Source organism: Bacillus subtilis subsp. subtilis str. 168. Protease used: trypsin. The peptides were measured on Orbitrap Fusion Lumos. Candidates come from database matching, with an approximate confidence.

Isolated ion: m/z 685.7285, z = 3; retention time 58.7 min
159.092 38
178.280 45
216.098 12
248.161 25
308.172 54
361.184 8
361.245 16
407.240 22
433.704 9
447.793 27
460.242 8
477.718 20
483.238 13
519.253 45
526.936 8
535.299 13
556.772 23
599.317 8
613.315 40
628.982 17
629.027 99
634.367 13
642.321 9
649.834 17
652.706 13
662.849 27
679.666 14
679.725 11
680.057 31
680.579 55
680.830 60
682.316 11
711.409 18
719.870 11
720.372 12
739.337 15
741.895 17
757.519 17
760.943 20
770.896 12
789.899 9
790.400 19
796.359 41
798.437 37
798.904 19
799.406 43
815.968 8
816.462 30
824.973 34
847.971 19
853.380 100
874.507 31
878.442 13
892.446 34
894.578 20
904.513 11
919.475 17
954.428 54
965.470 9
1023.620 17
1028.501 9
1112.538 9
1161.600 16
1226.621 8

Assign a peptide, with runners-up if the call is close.
1) VAHVQVGNNLEHALLVLTK | secure, 99%

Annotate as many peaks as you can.
m/z 248.161: y2
m/z 308.172: b3
m/z 361.245: y3
m/z 407.240: b4
m/z 447.793: y8^2
m/z 460.242: b9^2
m/z 535.299: b5
m/z 629.027: y17^3
m/z 634.367: b6
m/z 649.834: b12^2
m/z 652.706: y18^3
m/z 679.725: p-H2O^3
m/z 680.057: p-NH3^3
m/z 711.409: y13^2
m/z 741.895: b14^2
m/z 757.519: y7
m/z 760.943: y14^2
m/z 798.437: b15^2
m/z 815.968: y15-H2O^2
m/z 816.462: y15-NH3^2
m/z 824.973: y15^2
m/z 847.971: b16^2
m/z 874.507: y16^2
m/z 894.578: y8
m/z 904.513: b17^2
m/z 919.475: b9
m/z 1023.620: y9
m/z 1161.600: b11